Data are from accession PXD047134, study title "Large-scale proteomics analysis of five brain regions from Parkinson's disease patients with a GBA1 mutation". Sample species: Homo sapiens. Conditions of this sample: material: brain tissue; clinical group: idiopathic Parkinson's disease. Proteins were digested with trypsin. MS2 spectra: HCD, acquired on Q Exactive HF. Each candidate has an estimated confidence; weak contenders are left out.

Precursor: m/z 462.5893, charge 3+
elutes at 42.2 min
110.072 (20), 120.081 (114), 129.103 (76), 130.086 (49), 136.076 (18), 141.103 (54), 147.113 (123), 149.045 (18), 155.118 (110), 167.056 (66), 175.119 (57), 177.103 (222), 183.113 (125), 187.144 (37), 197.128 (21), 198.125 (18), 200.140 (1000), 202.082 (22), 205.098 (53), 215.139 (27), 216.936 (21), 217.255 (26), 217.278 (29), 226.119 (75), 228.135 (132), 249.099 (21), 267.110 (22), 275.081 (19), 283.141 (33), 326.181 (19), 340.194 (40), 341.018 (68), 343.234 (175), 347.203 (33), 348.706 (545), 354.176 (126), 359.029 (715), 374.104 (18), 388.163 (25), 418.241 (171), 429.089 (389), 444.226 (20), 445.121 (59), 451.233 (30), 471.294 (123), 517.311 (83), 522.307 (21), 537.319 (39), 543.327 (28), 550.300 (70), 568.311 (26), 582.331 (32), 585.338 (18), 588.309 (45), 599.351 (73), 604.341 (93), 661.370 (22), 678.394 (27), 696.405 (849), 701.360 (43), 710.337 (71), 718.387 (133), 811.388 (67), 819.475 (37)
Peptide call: KGSVVNVNPTNTR
Estimated confidence: high
Theoretical neutral mass: 1384.7423 Da
Order not fixed by the main ion series: K1-V5, V7-N8, P9-T12
Ions assigned:
110.072 (20) (none), 120.081 (114) (none), 129.103 (76) (none), 130.086 (49) (none), 136.076 (18) (none), 141.103 (54) (none), 147.113 (123) (none), 149.045 (18) (none), 155.118 (110) (none), 167.056 (66) (none), 175.119 (57) (y1), 177.103 (222) (none), 183.113 (125) (none), 187.144 (37) (none), 197.128 (21) (none), 198.125 (18) (none), 200.140 (1000) (none), 202.082 (22) (none), 205.098 (53) (none), 215.139 (27) (none), 216.936 (21) (none), 217.255 (26) (none), 217.278 (29) (none), 226.119 (75) (none), 228.135 (132) (none), 249.099 (21) (none), 267.110 (22) (none), 275.081 (19) (none), 283.141 (33) (none), 326.181 (19) (none), 340.194 (40) (none), 341.018 (68) (none), 343.234 (175) (none), 347.203 (33) (none), 348.706 (545) (none), 354.176 (126) (none), 359.029 (715) (none), 374.104 (18) (none), 388.163 (25) (none), 418.241 (171) (none), 429.089 (389) (none), 444.226 (20) (none), 445.121 (59) (none), 451.233 (30) (none), 471.294 (123) (b5), 517.311 (83) (none), 522.307 (21) (none), 537.319 (39) (none), 543.327 (28) (none), 550.300 (70) (none), 568.311 (26) (b6-NH3), 582.331 (32) (none), 585.338 (18) (b6), 588.309 (45) (y5), 599.351 (73) (none), 604.341 (93) (none), 661.370 (22) (none), 678.394 (27) (none), 696.405 (849) (none), 701.360 (43) (none), 710.337 (71) (none), 718.387 (133) (none), 811.388 (67) (none), 819.475 (37) (none)